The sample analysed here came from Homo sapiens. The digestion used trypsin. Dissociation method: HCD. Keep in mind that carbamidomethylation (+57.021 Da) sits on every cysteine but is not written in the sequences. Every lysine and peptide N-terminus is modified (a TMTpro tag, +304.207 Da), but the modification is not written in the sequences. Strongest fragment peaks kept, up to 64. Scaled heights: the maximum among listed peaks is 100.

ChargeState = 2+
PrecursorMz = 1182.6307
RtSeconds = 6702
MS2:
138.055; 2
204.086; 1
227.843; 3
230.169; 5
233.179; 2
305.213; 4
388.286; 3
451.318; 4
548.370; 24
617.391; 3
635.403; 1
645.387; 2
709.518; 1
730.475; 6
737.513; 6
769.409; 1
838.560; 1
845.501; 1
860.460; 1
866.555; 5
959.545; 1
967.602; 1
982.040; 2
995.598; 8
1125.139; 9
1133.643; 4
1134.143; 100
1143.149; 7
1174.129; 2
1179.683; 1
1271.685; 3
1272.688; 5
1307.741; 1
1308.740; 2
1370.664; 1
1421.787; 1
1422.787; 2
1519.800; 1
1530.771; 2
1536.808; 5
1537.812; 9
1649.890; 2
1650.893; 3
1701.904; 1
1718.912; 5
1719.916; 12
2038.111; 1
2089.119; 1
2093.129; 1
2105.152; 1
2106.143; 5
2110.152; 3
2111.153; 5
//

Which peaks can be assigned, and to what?
* 451.318 = y1
* 548.370 = y2
* 737.513 = b1
* 866.555 = b2
* 995.598 = b3
* 1179.683 = b5
* 1307.741 = b6
* 1421.787 = b7
* 1536.808 = b8
* 1649.890 = b9
* 617.391 = y3-98
* 730.475 = y4-98
* 845.501 = y5-98
* 959.545 = y6-98
* 1271.685 = y9-98
* 1718.912 = b10-98
* 709.518 = a1
* 838.560 = a2
* 967.602 = a3
* 1133.643 = precursor-98^2+
* 305.213 = whole tag
* 1308.740 = b6 iso1
* 1422.787 = b7 iso1
* 1537.812 = b8 iso1

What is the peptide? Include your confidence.
KEEPSQNDIS[+79.9663]PK (0.99)